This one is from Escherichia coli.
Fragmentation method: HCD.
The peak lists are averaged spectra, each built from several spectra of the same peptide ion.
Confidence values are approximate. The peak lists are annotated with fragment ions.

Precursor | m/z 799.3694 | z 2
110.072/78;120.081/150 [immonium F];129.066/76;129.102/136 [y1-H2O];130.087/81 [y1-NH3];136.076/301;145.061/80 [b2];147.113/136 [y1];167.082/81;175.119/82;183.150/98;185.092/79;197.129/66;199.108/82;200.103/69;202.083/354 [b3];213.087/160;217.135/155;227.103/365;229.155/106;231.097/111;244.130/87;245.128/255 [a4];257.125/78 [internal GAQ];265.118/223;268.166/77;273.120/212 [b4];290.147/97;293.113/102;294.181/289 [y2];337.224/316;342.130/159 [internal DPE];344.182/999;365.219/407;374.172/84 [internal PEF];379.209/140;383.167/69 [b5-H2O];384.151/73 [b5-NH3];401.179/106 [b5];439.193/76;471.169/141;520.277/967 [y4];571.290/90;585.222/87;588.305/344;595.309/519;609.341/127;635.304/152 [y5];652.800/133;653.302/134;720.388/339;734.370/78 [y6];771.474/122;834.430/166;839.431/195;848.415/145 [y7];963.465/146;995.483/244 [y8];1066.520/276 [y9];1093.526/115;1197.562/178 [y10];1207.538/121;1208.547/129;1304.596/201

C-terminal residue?
Lysine, symbol K.

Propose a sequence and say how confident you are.
SGGAQMAFNVDPEFK
Chance of being right: 0.99

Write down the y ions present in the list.
y1, y2, y4, y5, y6, y7, y8, y9 and y10.

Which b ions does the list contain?
b2, b3, b4 and b5.